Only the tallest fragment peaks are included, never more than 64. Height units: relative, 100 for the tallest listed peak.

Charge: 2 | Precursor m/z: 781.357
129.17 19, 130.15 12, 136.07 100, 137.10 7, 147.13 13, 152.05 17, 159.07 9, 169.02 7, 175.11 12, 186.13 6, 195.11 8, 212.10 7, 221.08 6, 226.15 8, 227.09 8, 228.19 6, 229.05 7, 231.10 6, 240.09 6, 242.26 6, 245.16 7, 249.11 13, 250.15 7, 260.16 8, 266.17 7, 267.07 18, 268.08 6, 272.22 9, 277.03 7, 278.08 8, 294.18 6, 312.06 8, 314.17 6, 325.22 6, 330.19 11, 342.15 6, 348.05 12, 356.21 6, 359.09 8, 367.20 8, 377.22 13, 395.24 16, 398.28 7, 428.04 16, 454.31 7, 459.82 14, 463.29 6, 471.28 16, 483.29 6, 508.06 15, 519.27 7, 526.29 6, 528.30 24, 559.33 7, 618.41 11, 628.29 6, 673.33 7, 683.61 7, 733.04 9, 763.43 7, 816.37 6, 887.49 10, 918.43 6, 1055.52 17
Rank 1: EHQIS[Phospho]PGDFPNLK
Assignment confidence: high, 99%
Modified residues: phosphorylation on S5
Chemical formula: C66H101N18O24P
Calculated mass: 1560.6974 Da
Explained intensity: 24%
Protein: EH domain-containing protein 3 (Ehd3, Q9QXY6)
Observed mass: 1560.699 Da
Residues whose order the peaks leave open: E1-H2, I4-S5, P6-D8, P10-N11
Peaks accounted for:
129.17  y1-H2O
267.07  b2
395.24  b3
471.28  y4
249.11  b2-H2O
377.22  b3-H2O
147.13  y1
618.41  y5
887.49  y8
367.20  a3
260.16  y2
454.31  y4-NH3
242.26  y2-H2O
356.21  y3-H2O

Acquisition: The sample was sourced from Mus musculus. Mass spectrometer: Orbitrap Fusion Lumos. Low-resolution MS/MS; allow 0.5 m/z on fragment masses.